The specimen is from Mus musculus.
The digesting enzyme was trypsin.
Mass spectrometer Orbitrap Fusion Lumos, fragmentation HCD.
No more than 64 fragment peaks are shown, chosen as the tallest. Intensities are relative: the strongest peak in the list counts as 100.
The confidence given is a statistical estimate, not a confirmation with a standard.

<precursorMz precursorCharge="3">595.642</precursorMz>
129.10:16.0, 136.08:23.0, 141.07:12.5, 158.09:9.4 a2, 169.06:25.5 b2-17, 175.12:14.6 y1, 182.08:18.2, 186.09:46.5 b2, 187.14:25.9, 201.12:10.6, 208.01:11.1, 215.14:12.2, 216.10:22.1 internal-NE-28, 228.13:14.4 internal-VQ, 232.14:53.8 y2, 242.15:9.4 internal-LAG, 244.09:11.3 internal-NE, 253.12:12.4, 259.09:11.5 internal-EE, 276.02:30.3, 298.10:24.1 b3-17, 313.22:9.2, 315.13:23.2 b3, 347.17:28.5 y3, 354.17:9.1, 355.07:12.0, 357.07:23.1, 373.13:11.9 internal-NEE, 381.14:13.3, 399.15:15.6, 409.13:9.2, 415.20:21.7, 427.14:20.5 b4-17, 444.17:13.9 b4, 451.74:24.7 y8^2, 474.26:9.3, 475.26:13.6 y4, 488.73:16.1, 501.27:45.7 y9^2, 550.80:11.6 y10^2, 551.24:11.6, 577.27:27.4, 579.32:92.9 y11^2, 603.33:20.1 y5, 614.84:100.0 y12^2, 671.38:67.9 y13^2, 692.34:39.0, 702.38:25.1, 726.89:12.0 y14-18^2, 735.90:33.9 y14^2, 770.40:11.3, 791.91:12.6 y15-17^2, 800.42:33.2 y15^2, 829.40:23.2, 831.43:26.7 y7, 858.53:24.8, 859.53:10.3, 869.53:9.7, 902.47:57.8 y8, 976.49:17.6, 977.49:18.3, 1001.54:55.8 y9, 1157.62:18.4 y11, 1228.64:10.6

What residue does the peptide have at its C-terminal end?
That is arginine (R).

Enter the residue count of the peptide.
A total of 17 residues.

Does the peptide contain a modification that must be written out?
Yes, it carries deamidation on N15.

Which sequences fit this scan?
ANEELAGVVAEVQKN(+0.98)GR
Confidence: near certain

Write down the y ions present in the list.
y1, y2, y3, y4, y5, y7, y8, y9, y10, y11, y12, y13, y14 and y15.